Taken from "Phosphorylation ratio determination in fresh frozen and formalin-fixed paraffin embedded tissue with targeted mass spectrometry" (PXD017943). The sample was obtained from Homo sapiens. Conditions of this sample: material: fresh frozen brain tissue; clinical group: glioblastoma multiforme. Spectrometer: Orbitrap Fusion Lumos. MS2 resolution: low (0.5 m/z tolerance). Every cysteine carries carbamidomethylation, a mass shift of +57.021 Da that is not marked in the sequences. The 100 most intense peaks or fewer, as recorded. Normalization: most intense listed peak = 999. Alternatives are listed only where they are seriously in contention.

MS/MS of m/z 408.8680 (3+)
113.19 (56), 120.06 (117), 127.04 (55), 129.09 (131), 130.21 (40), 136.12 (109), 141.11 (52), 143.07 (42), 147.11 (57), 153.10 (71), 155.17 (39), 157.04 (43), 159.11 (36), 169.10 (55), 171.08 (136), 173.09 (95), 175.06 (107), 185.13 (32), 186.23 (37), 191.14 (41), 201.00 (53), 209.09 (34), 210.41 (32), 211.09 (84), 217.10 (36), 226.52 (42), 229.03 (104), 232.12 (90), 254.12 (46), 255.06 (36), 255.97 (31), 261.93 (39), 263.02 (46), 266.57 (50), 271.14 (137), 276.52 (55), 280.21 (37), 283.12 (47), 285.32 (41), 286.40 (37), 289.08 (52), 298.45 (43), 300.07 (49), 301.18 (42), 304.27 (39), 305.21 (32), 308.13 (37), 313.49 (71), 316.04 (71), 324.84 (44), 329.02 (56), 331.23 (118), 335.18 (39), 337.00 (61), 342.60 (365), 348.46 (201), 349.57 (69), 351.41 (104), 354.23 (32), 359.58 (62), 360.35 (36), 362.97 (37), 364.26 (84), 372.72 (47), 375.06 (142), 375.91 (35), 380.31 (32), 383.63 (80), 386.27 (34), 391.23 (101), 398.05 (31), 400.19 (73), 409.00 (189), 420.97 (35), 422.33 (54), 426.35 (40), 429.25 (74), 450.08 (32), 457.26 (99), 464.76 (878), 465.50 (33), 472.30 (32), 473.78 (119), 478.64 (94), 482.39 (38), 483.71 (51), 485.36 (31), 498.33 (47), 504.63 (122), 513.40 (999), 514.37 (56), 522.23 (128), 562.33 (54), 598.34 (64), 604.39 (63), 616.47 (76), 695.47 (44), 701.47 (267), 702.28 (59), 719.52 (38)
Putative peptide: TPARPFGS(ph)VGR
Confidence in the match: firm
PTMs: phosphorylation on S8 | Molecular formula: C50H82N17O17P | Theoretical neutral mass: 1223.5812 Da | Precursor mass error: +0.8 ppm | Matched intensity: 37% | Protein match: Centrosomal protein of 170 kDa protein B (CEP170B, Q9Y4F5) | Residues: 485-495 | Neutral mass: 1223.582 Da
Marked peaks:
513.40: y10-H3PO4++ or y9++
464.76: y9-H3PO4++
342.60: y6-H2O++ or y10-H3PO4+++
171.08: a2+
331.23: y3+
120.06: imm. F
175.06: y1+
351.41: y7-H3PO4++ or y6++
457.26: y5-H3PO4+
478.64: y8++
232.12: y2+
364.26: b7++